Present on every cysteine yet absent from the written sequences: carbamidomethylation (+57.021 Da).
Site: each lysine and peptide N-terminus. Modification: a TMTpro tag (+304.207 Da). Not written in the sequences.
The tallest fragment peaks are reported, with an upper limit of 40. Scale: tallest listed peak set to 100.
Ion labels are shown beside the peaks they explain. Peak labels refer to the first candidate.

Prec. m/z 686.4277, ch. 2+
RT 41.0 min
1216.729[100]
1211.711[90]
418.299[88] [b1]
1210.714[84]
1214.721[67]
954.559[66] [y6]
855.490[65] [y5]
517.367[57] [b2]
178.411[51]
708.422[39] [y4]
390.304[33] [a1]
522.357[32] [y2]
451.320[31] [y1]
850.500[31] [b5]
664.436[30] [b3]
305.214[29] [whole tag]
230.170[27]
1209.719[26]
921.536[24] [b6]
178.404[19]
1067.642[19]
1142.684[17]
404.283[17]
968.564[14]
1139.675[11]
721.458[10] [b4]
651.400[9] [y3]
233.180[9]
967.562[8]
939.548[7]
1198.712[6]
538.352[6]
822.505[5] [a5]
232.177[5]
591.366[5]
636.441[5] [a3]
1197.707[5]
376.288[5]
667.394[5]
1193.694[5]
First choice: IVFGEAK
Reliability: very strong, 99%
Error: -0.8 ppm | Backbone bonds with an ion: 6 of 6 | Cleavage: one end was not made by the enzyme | Residues whose order the peaks leave open: none

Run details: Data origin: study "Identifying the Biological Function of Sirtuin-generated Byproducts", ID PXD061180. The sample analysed here came from Homo sapiens. Protease: trypsin. The spectra come from Orbitrap Fusion Lumos, and fragmentation was by HCD.